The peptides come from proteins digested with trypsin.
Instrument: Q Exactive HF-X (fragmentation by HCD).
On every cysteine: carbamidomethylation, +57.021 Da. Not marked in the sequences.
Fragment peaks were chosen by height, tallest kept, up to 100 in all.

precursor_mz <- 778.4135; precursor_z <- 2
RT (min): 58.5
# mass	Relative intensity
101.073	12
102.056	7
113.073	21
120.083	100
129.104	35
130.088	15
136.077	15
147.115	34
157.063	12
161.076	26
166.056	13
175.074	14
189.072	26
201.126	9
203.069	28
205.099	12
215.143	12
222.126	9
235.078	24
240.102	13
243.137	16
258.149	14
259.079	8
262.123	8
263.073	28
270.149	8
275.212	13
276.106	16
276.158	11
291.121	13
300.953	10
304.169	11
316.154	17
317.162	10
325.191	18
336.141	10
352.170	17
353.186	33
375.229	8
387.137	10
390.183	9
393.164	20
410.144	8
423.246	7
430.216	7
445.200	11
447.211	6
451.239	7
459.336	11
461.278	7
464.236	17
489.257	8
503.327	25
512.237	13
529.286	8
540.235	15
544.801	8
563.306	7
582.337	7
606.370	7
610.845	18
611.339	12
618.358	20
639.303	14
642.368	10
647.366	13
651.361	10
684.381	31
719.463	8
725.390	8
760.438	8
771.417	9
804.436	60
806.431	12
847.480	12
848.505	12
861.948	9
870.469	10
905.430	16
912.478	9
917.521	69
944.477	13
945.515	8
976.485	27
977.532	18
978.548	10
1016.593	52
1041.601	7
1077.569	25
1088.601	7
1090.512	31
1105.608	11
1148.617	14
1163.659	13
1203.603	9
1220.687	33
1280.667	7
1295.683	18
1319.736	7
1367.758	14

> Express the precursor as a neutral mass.
With 1.00728 as the proton mass, (m/z − 1.00728) × 2 = 1554.812 Da.

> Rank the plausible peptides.
GMFGFVIWDKVEK, near certain, 99%

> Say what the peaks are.
y1 +K at 147.115, y2 +E at 276.158, y3 +V at 375.229, y4 +K at 503.327, y5 +D at 618.358, y6 +W at 804.436, y7 +I at 917.521, y8 +V at 1016.593, y9 +F at 1163.659, y9^2 at 582.337, y10 +G at 1220.687, y10^2 at 610.845, y11 +F at 1367.758, y11^2 at 684.381, b2 +GM at 189.072, b3 +F at 336.141, b4 +G at 393.164, b5 +F at 540.235, b6 +V at 639.303, b11 at 1280.667, y1-18 at 129.104, y1-17 at 130.088, y2-18 at 258.149, a2 at 161.076, a5 at 512.237, int GFV at 304.169, int FGF at 352.170, int WDK at 430.216, int FGFV at 451.239, int WDKV at 529.286, immonium E at 102.056, immonium F at 120.083
Apparently also in the isolation window: SDLEM(+15.99)QYETLQEELM(+15.99)ALKK, 3+, precursor 777.72. Ions: b2 at 203.069, y2 at 275.212, b3 at 316.154, b4 at 445.200, y4 at 459.336, y5 at 606.370, y6 at 719.463, y7 at 848.505, y9 at 1105.608, y11 at 1319.736